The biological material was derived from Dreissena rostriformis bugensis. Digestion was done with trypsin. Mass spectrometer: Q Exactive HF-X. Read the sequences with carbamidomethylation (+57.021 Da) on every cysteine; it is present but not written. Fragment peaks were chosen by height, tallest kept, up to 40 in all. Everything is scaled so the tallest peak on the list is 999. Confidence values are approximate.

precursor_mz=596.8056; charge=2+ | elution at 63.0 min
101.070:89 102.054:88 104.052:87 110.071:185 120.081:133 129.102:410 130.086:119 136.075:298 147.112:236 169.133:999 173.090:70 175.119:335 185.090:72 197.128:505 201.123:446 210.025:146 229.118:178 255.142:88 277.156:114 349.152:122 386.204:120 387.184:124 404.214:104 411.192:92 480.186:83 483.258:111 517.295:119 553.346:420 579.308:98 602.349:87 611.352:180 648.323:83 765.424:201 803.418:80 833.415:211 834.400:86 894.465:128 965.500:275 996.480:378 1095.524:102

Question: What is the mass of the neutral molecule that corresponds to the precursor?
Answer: Evaluating 2 × (m/z − 1.00728) gives 1191.597 Da.

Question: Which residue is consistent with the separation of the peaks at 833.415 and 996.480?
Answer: A residue mass of 163.063, that of tyrosine (Y), matches the observed gap of 163.065.

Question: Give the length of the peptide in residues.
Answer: The peptide has 10 residues.

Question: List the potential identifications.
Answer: PVYGQMIQEK
Conf.: very strong
Alternative assignments: none

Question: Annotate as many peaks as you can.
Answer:
169.133 → a2
197.128 → b2
129.102 → y1-18
996.480 → y8
136.075 → imm. Y
147.112 → y1
833.415 → y7
387.184 → y3-17
349.152 → internal-YGQ
386.204 → y3-18
130.086 → y1-17
517.295 → y4
404.214 → y3
101.070 → imm. Q
102.054 → imm. E
104.052 → imm. M
480.186 → internal-YGQM

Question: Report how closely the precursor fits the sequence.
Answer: The theoretical value, m/z 596.8052, yields a relative error of +0.7 ppm.

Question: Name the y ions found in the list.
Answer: y1, y3, y4, y7 and y8.

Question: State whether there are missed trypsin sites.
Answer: It has none.

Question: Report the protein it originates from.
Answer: Uncharacterized protein (DPMN_042003, A0A9D4D089, Dreissena polymorpha), residues 452 to 461 (shared; other genes: 1).